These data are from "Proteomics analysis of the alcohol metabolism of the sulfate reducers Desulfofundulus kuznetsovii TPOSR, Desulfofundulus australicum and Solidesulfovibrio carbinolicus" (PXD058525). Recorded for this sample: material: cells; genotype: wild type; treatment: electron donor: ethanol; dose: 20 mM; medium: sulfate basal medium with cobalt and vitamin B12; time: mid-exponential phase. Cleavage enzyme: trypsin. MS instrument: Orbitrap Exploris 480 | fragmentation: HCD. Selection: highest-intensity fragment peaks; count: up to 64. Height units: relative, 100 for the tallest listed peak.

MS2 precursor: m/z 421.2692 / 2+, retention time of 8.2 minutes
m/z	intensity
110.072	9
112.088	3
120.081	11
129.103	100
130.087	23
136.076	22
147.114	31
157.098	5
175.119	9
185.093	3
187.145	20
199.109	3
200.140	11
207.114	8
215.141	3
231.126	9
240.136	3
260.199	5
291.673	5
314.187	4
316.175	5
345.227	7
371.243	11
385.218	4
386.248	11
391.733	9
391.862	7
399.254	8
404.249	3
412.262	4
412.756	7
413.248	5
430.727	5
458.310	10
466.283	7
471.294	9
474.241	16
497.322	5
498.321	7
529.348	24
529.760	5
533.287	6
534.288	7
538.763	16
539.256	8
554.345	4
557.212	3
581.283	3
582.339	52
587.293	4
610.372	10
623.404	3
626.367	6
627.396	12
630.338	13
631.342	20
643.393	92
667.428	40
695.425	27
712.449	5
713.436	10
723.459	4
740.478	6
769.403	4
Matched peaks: immonium R-NH3 (112.088), y1-H2O (129.103), y1-NH3 (130.087), y1 (147.114), a2 (187.145), b2 (215.141), y2 (260.199), b5^2 (291.673), b3 (371.243), prec-H2O^2 (412.262), prec-NH3^2 (412.756), y4 (471.294), a5 (554.345), b5 (582.339), y5-NH3 (610.372), y5 (627.396), a6 (667.428), b6 (695.425), y6-NH3 (723.459), y6 (740.478)
First choice: TLRPNLK 95%
Modifications: none
Elemental formula: C37H68N12O10
Precursor error: +6.8 ppm
Backbone bonds with an ion: 5 of 6
Protein: FAD-binding oxidoreductase (C3Y92_05360, A0A4P6HLB4)
Residues whose order the peaks leave open: P4-N5